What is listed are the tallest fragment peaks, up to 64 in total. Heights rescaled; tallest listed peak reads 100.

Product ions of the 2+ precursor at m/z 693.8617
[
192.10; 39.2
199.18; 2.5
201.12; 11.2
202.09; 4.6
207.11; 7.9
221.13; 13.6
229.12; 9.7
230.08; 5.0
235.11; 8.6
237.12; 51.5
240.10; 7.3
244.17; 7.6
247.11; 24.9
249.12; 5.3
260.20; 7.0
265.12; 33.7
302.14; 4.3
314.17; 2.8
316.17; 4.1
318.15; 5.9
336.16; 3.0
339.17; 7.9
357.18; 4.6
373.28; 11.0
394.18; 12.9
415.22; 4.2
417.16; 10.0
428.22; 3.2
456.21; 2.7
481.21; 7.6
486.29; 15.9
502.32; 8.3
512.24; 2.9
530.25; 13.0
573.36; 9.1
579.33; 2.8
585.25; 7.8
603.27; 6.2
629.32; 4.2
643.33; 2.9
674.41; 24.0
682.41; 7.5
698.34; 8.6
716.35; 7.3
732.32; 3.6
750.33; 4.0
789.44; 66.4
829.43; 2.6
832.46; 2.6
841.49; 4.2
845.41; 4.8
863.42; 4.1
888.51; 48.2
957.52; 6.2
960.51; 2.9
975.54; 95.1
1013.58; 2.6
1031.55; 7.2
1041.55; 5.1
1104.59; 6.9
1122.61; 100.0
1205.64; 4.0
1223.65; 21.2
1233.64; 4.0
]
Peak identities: y2 +IK at 260.20 | y3 +L at 373.28 | y4 +E at 502.32 | y5 +A at 573.36 | y6 +T at 674.41 | y7 +D at 789.44 | y8 +V at 888.51 | y9 +S at 975.54 | y10 +F at 1122.61 | y11 +T at 1223.65 | b2 +YT at 265.12 | y9-H2O at 957.52 | y10-H2O at 1104.59 | y11-H2O at 1205.64 | b2-H2O at 247.11 | b3-H2O at 394.18 | b4-H2O at 481.21 | a2 at 237.12 | internal-FS-CO at 207.11 | internal-TF-CO at 221.13 | internal-FS at 235.11 | internal-TF at 249.12 | internal-SVD at 302.14 | internal-AEL at 314.17 | internal-TFS-H2O at 318.15 | internal-TFS at 336.16 | internal-TAEL at 415.22 | internal-DTAE at 417.16
Proposed peptide: YTFSVDTAELIK
Reliability: very strong
Alternatives: none
Modifications: none | Theoretical neutral mass: 1385.7078 Da | Bond coverage: 10 of 11 | Protein match: Midasin (MDN1, Q12019) | Residues: 2720-2731 | Protein's organism: Saccharomyces cerevisiae | Neutral mass: 1385.709 Da | Order not fixed by the main ion series: I11-K12

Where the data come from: The material is from Saccharomyces cerevisiae. Experimental condition: material: affinity pull-down eluate. Digestion: trypsin. Spectra were acquired on Orbitrap Fusion Lumos. Multiply charged fragments may be listed at their singly charged m/z, since the data were charge-deconvoluted.